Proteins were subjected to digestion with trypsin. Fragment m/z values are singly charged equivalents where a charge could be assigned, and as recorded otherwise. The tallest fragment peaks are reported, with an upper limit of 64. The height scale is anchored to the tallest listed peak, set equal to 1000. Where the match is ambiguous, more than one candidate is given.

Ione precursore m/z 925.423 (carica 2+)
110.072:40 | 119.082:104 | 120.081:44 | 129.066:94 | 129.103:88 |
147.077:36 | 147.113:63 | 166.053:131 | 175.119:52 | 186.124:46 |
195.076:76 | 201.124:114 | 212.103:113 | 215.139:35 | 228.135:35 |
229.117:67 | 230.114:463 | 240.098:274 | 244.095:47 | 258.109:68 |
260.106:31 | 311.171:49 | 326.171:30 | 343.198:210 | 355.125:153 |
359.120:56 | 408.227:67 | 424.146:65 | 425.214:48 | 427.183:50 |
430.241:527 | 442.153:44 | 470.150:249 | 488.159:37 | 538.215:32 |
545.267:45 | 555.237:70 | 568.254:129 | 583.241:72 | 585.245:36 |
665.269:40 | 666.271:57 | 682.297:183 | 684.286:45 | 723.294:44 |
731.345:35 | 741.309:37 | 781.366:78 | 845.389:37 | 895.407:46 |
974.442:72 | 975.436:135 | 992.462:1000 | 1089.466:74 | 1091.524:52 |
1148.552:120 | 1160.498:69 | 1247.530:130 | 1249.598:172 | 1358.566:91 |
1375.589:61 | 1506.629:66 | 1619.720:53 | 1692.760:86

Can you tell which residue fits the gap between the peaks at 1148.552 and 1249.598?
The residue matching the gap of 101.046 is threonine (T), residue mass 101.048.

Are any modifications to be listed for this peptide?
Yes, this peptide has carbamidomethylation on C13.

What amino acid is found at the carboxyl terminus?
K (lysine).

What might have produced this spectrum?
{"EQDDITGVPNVNC(cam)GGFK": "near certain"}

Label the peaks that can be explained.
120.08 = imm(F), 129.10 = y1-H2O, 147.11 = y1, 201.12 = internal DI-CO, 212.10 = internal PN, 215.14 = internal IT, 229.12 = internal DI, 230.11 = a2, 240.10 = b2-H2O, 244.10 = internal QD, 258.11 = b2, 311.17 = internal VPN, 355.13 = b3-H2O, 359.12 = internal QDD, 408.23 = y4, 425.21 = internal PNVN, 470.15 = b4-H2O, 488.16 = b4, 568.25 = y5, 583.24 = b5-H2O, 585.25 = internal PNVNC(cam), 665.27 = y6-NH3, 682.30 = y6, 684.29 = b6-H2O, 741.31 = b7-H2O, 781.37 = y7, 895.41 = y8, 975.44 = y9-NH3, 992.46 = y9, 1091.52 = y10, 1148.55 = y11, 1249.60 = y12

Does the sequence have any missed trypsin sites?
No missed cleavages.